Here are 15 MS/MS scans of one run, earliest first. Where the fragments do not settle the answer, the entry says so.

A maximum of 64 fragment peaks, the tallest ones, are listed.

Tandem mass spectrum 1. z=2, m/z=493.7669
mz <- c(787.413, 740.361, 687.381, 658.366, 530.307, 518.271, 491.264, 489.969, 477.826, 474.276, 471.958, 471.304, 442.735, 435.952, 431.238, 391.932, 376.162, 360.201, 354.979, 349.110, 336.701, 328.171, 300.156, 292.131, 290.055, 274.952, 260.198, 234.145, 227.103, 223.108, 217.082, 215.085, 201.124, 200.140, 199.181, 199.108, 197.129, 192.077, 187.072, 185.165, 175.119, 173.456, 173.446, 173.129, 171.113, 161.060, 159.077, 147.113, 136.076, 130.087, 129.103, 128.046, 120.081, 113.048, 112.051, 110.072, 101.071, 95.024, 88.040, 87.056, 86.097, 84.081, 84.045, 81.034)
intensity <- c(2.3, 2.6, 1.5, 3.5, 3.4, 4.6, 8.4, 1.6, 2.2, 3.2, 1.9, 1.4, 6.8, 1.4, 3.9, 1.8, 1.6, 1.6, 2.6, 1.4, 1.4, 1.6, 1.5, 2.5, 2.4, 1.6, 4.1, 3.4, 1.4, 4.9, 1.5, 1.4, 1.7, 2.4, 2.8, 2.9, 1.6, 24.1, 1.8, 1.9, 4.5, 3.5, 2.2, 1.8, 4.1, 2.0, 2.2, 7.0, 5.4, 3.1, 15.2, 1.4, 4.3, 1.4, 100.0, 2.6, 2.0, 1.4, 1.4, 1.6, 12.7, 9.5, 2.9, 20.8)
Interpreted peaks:
84.081 Imm-K-NH3
86.097 Imm-L/I
88.040 a1
159.077 a2
175.119 y1
187.072 b2
300.156 b3
471.304 y4
687.381 y6
Top hit: DALTDKPAR (outside chance)

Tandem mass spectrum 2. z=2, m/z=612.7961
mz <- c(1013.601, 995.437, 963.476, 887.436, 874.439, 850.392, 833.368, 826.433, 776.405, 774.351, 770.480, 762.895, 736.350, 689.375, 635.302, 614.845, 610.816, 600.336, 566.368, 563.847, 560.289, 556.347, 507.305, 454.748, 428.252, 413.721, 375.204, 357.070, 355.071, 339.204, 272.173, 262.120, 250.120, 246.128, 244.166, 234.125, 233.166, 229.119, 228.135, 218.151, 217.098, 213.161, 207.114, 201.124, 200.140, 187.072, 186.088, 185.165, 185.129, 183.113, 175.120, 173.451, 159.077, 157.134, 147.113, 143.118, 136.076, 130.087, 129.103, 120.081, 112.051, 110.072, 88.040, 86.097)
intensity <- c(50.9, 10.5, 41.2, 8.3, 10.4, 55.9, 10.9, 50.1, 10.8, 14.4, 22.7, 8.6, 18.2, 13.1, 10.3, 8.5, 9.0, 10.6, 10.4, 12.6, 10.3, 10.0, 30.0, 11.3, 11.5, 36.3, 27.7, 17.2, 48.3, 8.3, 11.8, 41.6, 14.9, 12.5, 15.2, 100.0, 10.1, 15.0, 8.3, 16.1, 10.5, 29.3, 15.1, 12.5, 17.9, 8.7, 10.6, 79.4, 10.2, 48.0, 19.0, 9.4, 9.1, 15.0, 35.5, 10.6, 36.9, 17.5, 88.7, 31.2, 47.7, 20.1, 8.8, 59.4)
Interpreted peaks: no assignments
Top hit: not identified

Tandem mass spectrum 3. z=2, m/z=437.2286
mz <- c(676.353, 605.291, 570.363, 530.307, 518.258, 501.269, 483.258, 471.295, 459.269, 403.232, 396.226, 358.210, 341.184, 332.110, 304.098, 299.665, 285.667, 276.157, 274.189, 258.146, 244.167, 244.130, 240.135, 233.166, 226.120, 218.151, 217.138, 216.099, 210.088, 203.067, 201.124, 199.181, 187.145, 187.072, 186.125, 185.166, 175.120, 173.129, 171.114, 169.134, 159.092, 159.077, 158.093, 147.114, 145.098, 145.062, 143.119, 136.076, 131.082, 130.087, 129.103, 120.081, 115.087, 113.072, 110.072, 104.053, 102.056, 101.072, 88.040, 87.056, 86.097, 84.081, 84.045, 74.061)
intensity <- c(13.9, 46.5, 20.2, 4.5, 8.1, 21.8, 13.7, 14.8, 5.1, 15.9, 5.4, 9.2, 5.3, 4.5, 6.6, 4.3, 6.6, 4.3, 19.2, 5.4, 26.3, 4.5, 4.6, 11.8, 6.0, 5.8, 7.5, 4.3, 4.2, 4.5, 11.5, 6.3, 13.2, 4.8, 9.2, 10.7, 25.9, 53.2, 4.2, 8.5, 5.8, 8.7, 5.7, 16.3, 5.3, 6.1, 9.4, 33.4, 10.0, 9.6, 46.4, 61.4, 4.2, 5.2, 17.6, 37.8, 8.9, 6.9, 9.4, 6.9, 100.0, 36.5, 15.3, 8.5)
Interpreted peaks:
84.081 Imm-K-NH3
86.097 Imm-L/I
87.056 Imm-N
88.040 a1
104.053 Imm-M
129.103 y1-H2O
130.087 y1-NH3
145.062 a2
147.114 y1
244.167 y2
304.098 b3
341.184 y3-NH3
358.210 y3
471.295 y4
570.363 y5
Top hit: DGMVINPK (probable)
Elemental formula: C37H64N10O12S; Monoisotopic mass: 872.4426 Da; Precursor mass error: +0.1 ppm

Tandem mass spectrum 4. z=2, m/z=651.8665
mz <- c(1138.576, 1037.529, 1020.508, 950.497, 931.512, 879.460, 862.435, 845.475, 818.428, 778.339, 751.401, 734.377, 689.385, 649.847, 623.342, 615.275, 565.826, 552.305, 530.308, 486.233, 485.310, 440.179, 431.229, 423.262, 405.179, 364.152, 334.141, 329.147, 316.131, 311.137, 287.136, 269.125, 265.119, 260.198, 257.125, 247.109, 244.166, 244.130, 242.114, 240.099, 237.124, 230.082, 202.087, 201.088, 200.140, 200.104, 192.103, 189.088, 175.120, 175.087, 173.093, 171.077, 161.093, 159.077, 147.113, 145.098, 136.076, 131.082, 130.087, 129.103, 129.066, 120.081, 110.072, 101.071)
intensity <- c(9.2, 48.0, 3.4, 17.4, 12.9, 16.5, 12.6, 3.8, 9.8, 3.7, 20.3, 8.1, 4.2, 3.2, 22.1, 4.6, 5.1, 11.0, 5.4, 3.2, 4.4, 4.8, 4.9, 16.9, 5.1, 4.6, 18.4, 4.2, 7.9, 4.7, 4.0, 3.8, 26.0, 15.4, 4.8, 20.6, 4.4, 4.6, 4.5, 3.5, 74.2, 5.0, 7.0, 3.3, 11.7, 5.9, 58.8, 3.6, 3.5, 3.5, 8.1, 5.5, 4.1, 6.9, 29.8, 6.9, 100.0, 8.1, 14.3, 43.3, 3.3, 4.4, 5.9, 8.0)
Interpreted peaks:
101.071 Imm-Q
129.103 y1-H2O
130.087 y1-NH3
147.113 y1
244.130 b2
485.310 b4
530.308 y9²⁺
689.385 y6
818.428 y7
Top hit: KDLKEEQALTK (uncertain)
Probable second peptide in the scan: YTSAQQAEYLK, 2+, precursor 651.32. Ions: y2 260.198, b2 265.119, y3 423.262, y4 552.305, y5 623.342, y6 751.401, y7 879.460, y8 950.497, y9 1037.529, y10 1138.576

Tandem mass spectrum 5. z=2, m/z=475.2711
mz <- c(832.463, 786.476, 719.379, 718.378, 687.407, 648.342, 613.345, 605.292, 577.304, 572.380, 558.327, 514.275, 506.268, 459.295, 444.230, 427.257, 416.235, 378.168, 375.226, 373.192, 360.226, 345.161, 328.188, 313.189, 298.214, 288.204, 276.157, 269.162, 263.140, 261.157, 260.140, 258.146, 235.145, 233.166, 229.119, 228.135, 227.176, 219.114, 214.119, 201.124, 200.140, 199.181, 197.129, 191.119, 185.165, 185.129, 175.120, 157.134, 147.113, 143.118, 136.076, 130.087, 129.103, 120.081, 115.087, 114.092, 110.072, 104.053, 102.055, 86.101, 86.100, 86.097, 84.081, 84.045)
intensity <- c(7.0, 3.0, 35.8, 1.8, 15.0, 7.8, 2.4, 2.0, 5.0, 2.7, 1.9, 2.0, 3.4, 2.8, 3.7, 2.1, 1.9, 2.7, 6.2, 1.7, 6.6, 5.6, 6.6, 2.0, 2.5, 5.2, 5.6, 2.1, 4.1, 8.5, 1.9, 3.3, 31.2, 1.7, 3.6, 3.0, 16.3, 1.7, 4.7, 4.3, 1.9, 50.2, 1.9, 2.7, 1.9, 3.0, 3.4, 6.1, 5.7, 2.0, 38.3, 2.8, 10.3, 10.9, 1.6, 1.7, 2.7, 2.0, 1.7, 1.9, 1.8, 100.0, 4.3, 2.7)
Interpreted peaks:
84.081 Imm-K-NH3
86.097 Imm-L/I
129.103 y1-H2O
130.087 y1-NH3
136.076 Imm-Y
147.113 y1
201.124 internal DL-CO
214.119 internal VN
229.119 internal DL
235.145 a2
261.157 y2
263.140 b2
313.189 internal VVN
328.188 internal VDL
360.226 y3
378.168 b3
427.257 internal VDLV
459.295 y4
572.380 y5
687.407 y6
786.476 y7
Top hit: YVDLVVNK (probable)
Elemental formula: C44H72N10O13; Monoisotopic mass: 948.5280 Da; Precursor mass error: -0.4 ppm

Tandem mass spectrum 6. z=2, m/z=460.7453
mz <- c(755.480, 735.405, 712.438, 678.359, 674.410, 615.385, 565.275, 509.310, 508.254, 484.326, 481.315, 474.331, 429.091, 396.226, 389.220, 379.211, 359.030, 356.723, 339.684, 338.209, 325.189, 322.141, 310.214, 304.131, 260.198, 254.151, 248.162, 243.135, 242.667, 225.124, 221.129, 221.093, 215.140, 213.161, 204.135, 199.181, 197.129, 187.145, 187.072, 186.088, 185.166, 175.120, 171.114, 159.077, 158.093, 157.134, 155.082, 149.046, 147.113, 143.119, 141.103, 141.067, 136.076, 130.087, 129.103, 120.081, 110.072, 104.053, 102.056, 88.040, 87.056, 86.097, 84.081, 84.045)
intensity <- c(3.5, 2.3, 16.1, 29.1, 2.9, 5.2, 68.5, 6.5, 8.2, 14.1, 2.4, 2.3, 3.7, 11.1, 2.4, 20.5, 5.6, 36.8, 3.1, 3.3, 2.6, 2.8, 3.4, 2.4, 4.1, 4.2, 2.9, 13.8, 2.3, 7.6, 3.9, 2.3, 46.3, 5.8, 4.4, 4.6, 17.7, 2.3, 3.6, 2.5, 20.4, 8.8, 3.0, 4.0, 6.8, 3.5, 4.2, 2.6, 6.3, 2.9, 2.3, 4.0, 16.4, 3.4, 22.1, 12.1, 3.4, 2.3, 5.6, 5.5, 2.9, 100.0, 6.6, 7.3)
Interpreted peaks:
84.045 Imm-E-H2O
86.097 Imm-L/I
102.056 a1
120.081 Imm-F
143.119 internal IG-CO
158.093 y1-NH3
159.077 internal GE-CO
171.114 internal IG
175.120 y1
187.072 internal GE
215.140 a2
225.124 b2-H2O
243.135 b2
338.209 b3-H2O
339.684 y6²⁺
379.211 y3
396.226 y7²⁺
508.254 y4
565.275 y5
678.359 y6
Top hit: ELIGEGFR (probable)
Elemental formula: C41H65N11O13; Monoisotopic mass: 919.4763 Da; Precursor mass error: -0.3 ppm

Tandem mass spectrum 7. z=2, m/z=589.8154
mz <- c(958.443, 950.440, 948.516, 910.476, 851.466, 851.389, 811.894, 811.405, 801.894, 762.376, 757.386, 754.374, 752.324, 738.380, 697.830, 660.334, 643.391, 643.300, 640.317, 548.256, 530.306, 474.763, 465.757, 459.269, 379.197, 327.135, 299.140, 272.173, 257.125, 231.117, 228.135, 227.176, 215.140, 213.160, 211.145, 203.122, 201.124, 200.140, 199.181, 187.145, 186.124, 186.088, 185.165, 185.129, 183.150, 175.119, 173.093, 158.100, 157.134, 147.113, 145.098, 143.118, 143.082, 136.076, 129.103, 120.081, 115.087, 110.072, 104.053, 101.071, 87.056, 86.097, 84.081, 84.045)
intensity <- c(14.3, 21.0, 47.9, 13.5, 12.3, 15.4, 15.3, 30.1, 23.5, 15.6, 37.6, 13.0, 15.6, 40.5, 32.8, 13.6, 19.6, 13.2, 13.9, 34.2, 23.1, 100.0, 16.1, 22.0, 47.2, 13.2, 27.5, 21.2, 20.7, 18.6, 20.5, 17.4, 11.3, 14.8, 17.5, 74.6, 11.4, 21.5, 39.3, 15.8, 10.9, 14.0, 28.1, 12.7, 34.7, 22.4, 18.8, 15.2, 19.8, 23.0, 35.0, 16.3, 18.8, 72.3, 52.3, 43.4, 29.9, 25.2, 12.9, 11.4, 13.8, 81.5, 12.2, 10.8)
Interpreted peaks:
84.045 Imm-Q-NH3
84.081 Imm-K-NH3
86.097 Imm-L/I
87.056 Imm-N
101.071 Imm-Q
104.053 Imm-M
120.081 Imm-F
129.103 y1-H2O
147.113 y1
203.122 a2
231.117 b2
465.757 y8-H2O²⁺
474.763 y8²⁺
738.380 y6
757.386 b7
851.466 y7
948.516 y8
Top hit: MVPLTNTFQK (favoured)

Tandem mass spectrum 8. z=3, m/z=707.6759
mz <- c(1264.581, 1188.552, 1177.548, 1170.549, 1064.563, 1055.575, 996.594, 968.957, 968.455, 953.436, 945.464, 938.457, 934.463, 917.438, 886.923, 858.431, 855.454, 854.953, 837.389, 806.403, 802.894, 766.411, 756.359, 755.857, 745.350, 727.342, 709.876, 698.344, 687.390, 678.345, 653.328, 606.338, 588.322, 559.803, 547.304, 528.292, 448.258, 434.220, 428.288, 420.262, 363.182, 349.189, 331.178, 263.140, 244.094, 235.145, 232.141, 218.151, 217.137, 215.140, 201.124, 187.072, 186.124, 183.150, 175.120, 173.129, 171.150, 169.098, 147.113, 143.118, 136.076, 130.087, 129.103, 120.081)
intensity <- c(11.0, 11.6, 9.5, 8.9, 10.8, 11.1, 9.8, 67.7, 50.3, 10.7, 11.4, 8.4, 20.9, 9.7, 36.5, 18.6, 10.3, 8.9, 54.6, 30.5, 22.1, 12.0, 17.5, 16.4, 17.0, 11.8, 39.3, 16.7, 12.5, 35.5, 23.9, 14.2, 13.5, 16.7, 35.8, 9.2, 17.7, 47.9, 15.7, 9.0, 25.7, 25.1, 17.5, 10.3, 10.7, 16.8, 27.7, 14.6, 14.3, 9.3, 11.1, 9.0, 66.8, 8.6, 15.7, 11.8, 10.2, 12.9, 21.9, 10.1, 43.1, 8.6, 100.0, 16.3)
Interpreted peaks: no assignments
Top hit: unknown

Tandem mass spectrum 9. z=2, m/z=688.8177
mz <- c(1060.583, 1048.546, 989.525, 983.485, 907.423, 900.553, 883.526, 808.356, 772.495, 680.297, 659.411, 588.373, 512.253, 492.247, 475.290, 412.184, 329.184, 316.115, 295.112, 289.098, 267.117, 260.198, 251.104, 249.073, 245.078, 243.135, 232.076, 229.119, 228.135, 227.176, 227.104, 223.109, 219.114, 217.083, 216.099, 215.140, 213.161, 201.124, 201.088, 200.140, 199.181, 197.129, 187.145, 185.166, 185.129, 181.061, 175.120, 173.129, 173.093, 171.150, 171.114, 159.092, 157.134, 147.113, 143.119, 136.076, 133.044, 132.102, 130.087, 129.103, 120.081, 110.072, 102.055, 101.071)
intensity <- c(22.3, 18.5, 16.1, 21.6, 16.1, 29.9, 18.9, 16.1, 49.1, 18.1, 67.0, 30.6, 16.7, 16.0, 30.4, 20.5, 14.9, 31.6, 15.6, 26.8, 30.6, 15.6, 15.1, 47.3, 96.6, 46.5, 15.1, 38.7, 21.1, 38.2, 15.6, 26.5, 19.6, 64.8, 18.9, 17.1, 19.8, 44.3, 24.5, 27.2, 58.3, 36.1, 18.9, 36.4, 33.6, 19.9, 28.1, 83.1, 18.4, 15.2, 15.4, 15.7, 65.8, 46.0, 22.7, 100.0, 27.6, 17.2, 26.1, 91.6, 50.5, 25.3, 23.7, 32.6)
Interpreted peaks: no assignments
Top hit: unassigned

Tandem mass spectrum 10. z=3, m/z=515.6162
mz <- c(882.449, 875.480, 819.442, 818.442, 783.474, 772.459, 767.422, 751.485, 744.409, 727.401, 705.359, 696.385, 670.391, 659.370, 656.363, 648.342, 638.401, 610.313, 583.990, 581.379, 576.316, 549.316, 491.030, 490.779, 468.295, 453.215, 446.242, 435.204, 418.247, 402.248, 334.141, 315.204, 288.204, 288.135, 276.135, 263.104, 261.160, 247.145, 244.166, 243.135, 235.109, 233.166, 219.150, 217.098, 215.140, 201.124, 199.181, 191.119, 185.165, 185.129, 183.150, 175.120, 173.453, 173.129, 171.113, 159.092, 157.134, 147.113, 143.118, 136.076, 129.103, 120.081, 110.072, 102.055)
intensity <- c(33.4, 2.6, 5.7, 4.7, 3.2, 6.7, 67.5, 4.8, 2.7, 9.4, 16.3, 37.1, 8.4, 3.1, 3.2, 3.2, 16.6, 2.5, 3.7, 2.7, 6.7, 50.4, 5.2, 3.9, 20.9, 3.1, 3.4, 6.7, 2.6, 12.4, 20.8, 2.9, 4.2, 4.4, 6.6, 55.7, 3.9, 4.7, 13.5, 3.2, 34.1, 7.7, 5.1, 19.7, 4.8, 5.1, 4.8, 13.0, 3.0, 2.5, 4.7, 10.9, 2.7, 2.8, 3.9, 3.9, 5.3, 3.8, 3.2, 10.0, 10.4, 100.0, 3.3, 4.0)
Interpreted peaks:
102.055 Imm-E
120.081 Imm-F
129.103 y1-H2O
147.113 y1
244.166 y2
315.204 y3
576.316 y5
656.363 b6
705.359 y6
727.401 b7
818.442 y7
Top hit: VKDIAEAIENFAPK (probable)
Elemental formula: C70H113N17O22; Monoisotopic mass: 1543.8246 Da; Precursor mass error: +1.4 ppm
Probable second peptide in the scan: FDAFFNIR, 2+, precursor 515.26. Ions: y1 175.120, b2 263.104, y2 288.204, b3 334.141, y3 402.248, y4 549.316, y5 696.385, y6 767.422, y7 882.449

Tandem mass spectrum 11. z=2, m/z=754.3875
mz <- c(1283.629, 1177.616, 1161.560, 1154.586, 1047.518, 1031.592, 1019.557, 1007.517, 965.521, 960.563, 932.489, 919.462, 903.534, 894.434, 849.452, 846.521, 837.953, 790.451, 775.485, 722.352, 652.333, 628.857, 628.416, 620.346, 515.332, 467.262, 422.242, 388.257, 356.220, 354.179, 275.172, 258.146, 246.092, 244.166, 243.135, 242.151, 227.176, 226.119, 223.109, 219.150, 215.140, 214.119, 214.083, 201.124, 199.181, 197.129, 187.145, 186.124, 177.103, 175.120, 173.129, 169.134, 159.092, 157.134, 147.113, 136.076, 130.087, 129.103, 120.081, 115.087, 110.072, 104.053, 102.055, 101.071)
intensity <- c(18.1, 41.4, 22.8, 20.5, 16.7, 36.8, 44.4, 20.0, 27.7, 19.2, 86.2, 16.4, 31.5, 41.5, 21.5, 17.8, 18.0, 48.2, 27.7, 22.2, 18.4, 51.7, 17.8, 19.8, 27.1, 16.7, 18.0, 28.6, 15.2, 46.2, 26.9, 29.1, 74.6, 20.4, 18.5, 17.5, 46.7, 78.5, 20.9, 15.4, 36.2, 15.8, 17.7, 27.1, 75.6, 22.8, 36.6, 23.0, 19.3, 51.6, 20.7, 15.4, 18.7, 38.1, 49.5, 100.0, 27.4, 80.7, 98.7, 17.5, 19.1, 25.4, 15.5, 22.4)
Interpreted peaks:
120.081 Imm-F
175.120 y1
214.083 b3-H2O
515.332 y5
628.416 y6
775.485 y7
846.521 y8
960.563 y9
1177.616 y11
Top hit: GSSVGC[+57.0215]NAFLGGILR (secure)
Elemental formula: C64H106N20O20S; Monoisotopic mass: 1506.7613 Da; Precursor mass error: -0.6 ppm
Probable second peptide in the scan: YSPQQLSAMILQK, 2+, precursor 753.90. Ions: y1 147.113, y2 275.172, y3 388.257, y7 790.451, y8 903.534, y9 1031.592

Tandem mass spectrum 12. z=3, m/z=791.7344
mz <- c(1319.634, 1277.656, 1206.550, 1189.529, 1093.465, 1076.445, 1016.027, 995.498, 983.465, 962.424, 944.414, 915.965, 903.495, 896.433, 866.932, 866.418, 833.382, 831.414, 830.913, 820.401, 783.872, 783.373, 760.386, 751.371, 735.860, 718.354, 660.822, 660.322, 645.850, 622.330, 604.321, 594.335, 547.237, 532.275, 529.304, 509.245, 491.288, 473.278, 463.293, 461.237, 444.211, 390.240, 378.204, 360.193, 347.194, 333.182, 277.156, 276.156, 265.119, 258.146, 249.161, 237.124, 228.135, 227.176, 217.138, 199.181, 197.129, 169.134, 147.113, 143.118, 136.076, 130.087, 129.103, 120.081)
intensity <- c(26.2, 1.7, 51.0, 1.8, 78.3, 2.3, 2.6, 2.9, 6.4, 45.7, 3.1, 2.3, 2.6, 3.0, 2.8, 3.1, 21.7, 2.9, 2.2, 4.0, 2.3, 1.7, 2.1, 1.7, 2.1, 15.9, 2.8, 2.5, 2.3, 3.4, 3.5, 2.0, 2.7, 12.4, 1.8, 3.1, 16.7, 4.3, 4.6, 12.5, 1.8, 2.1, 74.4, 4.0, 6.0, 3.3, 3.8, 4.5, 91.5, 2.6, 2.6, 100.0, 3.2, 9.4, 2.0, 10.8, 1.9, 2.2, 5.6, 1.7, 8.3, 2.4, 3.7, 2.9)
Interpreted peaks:
136.076 Imm-Y
360.193 b7²⁺
604.321 y5
735.860 y13²⁺
820.401 y7
903.495 b9
983.465 y8
1277.656 b13
Top hit: AKLGAYDIAPGYGIYTDMNAIR (favoured); else AKLGAYDIAPGYGLYTDMNAIR (outside chance)
The sequence fits with Ile and with Leu.
Probable second peptide in the scan: TYLLMEDWANAEK, 2+, precursor 792.37. Ions: y1 147.113, b2 265.119, y2 276.156, y3 347.194, b3 378.204, y4 461.237, b4 491.288, y5 532.275, b5 622.330, y6 718.354, b6 751.371, y7 833.382, y8 962.424, y9 1093.465, y10 1206.550, y11 1319.634

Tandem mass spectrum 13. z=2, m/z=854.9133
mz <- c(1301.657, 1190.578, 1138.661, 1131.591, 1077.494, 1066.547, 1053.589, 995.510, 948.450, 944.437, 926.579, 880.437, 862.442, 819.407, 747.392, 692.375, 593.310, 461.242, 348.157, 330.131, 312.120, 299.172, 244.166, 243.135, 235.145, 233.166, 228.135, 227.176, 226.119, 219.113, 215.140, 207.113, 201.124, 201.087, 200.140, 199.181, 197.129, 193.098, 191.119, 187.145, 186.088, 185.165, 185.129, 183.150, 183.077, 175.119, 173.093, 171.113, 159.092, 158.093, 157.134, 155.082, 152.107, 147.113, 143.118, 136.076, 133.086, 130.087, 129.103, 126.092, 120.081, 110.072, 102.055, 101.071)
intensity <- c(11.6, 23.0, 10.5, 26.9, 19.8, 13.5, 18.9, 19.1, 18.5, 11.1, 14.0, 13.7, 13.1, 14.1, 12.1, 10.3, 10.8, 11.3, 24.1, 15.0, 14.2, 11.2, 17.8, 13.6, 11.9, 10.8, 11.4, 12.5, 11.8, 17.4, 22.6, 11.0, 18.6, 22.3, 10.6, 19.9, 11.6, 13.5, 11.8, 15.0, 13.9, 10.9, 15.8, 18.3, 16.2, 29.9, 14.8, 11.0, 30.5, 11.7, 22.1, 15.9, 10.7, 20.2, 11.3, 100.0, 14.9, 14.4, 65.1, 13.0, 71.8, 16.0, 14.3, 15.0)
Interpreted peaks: no assignments
Top hit: unassigned

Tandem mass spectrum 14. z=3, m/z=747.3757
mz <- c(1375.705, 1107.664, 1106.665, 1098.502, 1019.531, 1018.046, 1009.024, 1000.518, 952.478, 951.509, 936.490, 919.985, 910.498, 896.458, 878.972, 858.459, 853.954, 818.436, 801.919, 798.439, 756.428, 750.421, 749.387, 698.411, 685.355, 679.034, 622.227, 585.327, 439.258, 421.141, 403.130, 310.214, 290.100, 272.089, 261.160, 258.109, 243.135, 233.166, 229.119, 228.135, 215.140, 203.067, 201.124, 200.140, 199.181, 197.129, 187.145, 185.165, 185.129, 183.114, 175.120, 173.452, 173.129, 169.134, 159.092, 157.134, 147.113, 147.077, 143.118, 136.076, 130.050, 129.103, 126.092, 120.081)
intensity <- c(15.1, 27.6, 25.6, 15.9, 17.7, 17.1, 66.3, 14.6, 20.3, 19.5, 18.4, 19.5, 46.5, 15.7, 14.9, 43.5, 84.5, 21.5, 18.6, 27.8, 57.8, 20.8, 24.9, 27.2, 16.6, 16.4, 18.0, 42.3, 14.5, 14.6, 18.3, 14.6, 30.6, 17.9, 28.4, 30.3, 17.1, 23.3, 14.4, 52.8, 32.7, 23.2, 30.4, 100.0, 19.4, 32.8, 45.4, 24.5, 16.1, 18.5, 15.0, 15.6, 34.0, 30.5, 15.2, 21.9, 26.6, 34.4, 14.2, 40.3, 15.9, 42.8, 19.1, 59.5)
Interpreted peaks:
120.081 Imm-F
129.103 y1-H2O
147.113 y1
203.067 b2
228.135 internal GVA
272.089 b3-H2O
290.100 b3
403.130 b4-H2O
421.141 b4
818.436 y15²⁺
853.954 y16²⁺
910.498 y17²⁺
1019.531 y19²⁺
Top hit: SDSMIANFETALEKDGVALTK (probable)
Elemental formula: C96H158N24O35S; Monoisotopic mass: 2239.1042 Da; Precursor mass error: +0.5 ppm

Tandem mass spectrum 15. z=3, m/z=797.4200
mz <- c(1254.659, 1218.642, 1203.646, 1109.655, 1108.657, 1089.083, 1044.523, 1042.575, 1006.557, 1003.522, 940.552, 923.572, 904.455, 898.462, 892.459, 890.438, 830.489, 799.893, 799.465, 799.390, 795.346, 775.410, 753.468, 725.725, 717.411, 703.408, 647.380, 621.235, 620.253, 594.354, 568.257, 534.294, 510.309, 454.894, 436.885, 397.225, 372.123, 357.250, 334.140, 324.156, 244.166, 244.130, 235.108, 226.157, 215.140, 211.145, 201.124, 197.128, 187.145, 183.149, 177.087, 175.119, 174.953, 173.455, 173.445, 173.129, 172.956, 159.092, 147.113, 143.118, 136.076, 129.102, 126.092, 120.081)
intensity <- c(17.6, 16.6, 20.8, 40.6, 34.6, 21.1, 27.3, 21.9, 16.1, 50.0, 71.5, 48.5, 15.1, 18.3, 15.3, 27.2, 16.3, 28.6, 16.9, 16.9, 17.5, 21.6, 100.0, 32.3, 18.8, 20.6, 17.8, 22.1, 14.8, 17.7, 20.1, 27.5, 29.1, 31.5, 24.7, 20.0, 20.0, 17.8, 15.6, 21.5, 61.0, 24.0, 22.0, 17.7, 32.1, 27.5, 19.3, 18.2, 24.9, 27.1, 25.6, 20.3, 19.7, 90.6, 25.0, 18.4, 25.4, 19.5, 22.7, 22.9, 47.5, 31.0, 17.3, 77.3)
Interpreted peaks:
120.081 Imm-F
129.102 y1-H2O
147.113 y1
159.092 Imm-W
226.157 y2-H2O
244.166 y2
357.250 y3
372.123 b3-H2O
397.225 internal PLW
510.309 internal LPLW
753.468 y6
923.572 y8
1108.657 y10
1109.655 y10 M+1
Top hit: EMELFTFSPTVGQGLPLWLPK (probable)
Elemental formula: C114H172N24O30S; Monoisotopic mass: 2389.2392 Da; Precursor mass error: -0.4 ppm

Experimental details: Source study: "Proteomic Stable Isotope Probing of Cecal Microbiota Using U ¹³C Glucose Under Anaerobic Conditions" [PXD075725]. Recorded for this sample: organism: mouse cecal microbiota; treatment: 100% U-13C glucose labelling; medium: deoxygenated M9 medium with 0.3 g/L sodium thioglycolate; setting: anaerobic incubation. Enzymatic digestion was performed using trypsin. MS instrument: Orbitrap Fusion Lumos | fragmentation: HCD.